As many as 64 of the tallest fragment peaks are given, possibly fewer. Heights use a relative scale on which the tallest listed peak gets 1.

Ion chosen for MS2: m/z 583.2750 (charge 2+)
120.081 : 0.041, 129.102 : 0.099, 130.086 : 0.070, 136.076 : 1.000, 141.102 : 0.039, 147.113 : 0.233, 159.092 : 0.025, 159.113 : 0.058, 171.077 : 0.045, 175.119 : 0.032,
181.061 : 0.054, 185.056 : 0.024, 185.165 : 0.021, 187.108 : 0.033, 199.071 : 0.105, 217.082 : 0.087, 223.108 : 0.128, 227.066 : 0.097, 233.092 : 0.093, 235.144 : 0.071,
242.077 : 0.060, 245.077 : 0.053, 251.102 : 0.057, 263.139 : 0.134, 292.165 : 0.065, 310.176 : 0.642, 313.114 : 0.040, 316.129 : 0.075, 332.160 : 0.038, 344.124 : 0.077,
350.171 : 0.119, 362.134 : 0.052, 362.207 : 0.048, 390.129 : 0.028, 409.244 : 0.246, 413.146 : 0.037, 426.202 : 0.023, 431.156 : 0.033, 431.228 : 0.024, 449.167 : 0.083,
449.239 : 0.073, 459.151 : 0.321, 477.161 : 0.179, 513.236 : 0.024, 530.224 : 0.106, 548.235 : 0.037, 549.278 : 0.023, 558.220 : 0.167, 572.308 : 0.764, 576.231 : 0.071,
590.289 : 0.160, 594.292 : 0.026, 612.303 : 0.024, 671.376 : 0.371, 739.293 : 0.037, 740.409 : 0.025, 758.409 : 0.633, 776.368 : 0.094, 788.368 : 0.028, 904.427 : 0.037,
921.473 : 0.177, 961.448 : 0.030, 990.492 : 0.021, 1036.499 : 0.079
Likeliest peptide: ES(+27.99)YSVYVYK
Confidence: moderate, 70%
Close rivals: (+27.99)-ESYSVYVYK (very weak, 20%)
Observed mass: 1164.535 Da
Peak labels for the leading candidate:
- y1, 147.11
- y2, 310.18
- y3, 409.24
- y4, 572.31
- y5, 671.38
- y6, 758.41
- y7, 921.47
- y8, 1036.50
- b2, 245.08
- y1-H2O, 129.10
- y1-NH3, 130.09
- y2-H2O, 292.17
- b2-H2O, 227.07
- b3-H2O, 390.13
- b4-H2O, 477.16
- b5-H2O, 576.23
- b6-H2O, 739.29
- a2, 217.08
- internal SV-CO, 159.11
- internal SV, 187.11
- internal YS-CO, 223.11
- internal YS-H2O, 233.09
- internal VY-CO, 235.14
- internal YS, 251.10
- internal VY, 263.14
- internal YSV-H2O, 332.16
- internal YSV, 350.17
- internal VYV, 362.21
- internal YVY, 426.20
- internal SVYV, 449.24
- internal YSVY, 513.24
- immonium Y, 136.08

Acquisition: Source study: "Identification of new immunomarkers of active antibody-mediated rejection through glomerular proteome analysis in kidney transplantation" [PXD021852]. Source species: Homo sapiens. The digest was prepared with trypsin. The peptides were measured on Orbitrap Fusion Lumos.